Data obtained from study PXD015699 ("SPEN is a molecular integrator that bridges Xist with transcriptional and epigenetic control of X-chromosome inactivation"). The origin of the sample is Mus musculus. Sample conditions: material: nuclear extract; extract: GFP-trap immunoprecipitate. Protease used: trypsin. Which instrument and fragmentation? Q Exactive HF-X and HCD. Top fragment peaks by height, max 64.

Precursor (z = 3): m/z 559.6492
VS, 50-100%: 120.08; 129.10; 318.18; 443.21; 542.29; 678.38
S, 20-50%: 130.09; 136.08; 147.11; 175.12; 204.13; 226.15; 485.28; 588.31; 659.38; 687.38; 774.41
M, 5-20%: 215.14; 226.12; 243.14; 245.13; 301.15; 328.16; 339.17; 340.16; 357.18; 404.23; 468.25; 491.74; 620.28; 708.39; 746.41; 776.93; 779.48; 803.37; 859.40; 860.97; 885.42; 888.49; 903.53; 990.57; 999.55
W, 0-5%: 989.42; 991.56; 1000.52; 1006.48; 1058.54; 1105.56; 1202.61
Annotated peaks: y1 +K (147.11); y6 (678.38); y8 +PK (903.53); y9 +S (990.57); b6 (588.31); b7 +V (687.38); b8 +S (774.41); b10 +PK (999.55); y1-H2O (129.10); y1-NH3 (130.09); a7 (659.38); a8 (746.41); imm(F) (120.08)
Proposed peptides:
- RGSISSVSPKPLSSFK | highly likely
Modified residues: none; Molecular formula: C74H125N21O23; Intensity explained: 42%; Bonds covered: 5 of 15; Protein: Denticleless protein homolog (Dtl, Q3TLR7); Location: 482-497; Residues whose order the peaks leave open: R1-S6, P9-K10, P11-F15